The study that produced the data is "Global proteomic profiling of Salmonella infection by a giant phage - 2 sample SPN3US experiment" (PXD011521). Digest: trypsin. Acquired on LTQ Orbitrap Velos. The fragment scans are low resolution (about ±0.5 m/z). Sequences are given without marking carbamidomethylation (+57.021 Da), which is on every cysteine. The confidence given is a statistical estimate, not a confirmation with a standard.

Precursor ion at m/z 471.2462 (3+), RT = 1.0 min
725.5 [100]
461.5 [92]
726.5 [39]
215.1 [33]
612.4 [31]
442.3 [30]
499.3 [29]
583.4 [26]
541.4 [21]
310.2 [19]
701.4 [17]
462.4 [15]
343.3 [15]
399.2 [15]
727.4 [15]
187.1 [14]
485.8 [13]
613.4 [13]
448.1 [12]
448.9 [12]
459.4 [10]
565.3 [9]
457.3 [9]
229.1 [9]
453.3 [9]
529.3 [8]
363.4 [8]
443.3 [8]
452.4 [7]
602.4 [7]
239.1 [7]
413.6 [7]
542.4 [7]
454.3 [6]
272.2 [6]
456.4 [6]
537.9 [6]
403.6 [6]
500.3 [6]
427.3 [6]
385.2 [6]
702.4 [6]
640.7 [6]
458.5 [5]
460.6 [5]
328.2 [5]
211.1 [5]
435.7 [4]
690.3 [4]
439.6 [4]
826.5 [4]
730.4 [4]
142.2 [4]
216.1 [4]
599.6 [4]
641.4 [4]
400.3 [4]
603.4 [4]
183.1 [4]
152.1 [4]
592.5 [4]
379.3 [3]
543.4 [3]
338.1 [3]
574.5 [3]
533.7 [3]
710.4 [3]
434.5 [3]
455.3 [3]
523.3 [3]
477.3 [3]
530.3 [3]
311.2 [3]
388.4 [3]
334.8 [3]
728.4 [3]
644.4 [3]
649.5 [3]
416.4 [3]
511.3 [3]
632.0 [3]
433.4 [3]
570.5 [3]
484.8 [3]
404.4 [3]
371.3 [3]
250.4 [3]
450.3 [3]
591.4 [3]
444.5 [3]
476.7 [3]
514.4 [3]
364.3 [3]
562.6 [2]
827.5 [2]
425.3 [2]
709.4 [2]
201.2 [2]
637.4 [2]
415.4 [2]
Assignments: y2 +PR (272.2) | y5 +GGL (499.3) | y6++ +W (343.3) | b2 +ID (229.1) | b3 +V (328.2) | b5 +NS (529.3) | b8++ +PTW (457.3) | y11-H2O++ (583.4) | b3-H2O (310.2) | a2 (201.2) | y9++ or b9++ (485.8) | y5 M+1 (500.3) | b5 M+1 (530.3)
Proposed sequence: IDVNSPTWGGLPR, probability 99%
Mods: none
Molecular formula: C63H98N18O19
Theoretical neutral mass: 1410.7256 Da
Backbone bonds with an ion: 6 of 12
Measured neutral mass: 1410.717 Da